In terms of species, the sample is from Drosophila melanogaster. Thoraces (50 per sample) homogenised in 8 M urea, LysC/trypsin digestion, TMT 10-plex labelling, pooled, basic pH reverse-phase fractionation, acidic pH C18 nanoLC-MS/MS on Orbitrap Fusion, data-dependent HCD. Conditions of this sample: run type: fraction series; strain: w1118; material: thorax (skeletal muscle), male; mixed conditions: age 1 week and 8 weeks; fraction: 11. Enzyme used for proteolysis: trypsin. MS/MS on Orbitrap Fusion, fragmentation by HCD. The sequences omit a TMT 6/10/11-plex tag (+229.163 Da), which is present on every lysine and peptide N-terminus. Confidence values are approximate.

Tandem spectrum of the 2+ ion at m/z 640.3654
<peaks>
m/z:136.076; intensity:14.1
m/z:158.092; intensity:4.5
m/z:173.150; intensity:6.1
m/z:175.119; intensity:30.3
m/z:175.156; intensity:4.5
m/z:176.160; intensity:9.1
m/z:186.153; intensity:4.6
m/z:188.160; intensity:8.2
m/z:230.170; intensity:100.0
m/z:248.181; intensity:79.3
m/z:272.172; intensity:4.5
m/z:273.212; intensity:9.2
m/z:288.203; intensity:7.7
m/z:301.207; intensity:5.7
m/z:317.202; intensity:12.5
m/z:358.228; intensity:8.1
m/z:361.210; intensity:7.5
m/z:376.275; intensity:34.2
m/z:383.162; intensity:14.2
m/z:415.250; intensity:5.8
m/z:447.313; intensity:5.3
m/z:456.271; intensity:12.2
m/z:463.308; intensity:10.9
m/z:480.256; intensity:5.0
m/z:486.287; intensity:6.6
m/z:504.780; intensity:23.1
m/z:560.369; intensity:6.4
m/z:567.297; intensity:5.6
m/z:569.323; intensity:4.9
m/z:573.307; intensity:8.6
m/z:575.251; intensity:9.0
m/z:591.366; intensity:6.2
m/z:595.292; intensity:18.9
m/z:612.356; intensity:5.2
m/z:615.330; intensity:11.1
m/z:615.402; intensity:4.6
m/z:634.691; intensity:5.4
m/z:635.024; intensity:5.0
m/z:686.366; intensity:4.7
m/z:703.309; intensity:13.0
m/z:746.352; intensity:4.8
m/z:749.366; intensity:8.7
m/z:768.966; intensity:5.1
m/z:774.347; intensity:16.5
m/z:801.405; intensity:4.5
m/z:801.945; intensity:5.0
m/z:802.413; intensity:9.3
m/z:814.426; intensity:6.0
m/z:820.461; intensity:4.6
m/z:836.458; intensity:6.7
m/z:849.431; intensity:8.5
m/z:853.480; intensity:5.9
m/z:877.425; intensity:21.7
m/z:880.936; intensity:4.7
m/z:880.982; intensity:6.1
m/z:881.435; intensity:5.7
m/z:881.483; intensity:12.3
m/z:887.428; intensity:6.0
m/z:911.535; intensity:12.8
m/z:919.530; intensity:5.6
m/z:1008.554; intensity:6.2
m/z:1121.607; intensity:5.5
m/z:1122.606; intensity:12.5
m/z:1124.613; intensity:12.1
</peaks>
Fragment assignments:
ion	m/z
y(1) +K	376.275
y(5)	820.461
y(6) +V	919.530
b(1) +M	361.210
whole tag	230.170
Proposed peptide: MVEESVK
Estimated probability: 0.60
Close rivals: another sequence or form (0.40)
Measured neutral mass: 1278.716 Da